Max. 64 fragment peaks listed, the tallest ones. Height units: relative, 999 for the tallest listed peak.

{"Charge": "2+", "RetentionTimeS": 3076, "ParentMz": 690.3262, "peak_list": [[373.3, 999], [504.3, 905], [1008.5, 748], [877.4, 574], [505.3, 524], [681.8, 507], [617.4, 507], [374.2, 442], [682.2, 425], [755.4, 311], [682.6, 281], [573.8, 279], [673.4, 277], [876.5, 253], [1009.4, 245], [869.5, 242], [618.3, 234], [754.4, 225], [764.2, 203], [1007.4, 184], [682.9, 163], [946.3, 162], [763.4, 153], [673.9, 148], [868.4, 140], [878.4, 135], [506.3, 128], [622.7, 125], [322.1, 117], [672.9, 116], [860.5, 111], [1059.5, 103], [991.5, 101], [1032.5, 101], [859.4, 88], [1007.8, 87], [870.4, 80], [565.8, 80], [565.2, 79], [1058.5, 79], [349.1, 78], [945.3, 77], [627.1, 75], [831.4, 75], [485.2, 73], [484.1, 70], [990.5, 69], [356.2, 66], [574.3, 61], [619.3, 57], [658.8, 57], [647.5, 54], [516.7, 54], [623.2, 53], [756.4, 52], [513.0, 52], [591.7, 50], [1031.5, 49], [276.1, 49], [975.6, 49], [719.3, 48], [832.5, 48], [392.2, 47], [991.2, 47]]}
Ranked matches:
1. FSNYNHIMPTR | 99%
Mods: none
Theoretical neutral mass: 1378.6452 Da
Precursor mass error: -5.3 ppm
Backbone bonds with an ion: 8 of 10
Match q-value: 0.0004
Protein match: 60S ribosomal protein L27 (AB1Y20_004269, A0AB34J9C9)
Neutral mass: 1378.638 Da
Residues the ladder does not order: F1-S2, T10-R11
Ion assignments:
- y2, 276.1
- b3, 349.1
- y3-NH3, 356.2
- y3, 373.3
- y4, 504.3
- y9++, 573.8
- y5, 617.4
- y5 M+1, 618.3
- precursor-H2O++, 681.8
- precursor-NH3++, 682.2
- y6, 754.4
- b6, 763.4
- b7-NH3, 859.4
- y7, 868.4
- b7, 876.5
- b8-NH3, 990.5
- b8, 1007.4
- y8, 1031.5

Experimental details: Sample from Prymnesium parvum. Recorded for this sample: strain: 12B1; material: lyophilized cell pellet; extract: tryptic peptides (urea/SDS lysate). Proteolysis: trypsin. Spectra from Orbitrap Fusion, fragmentation method CID. MS2 resolution: low (0.5 m/z tolerance).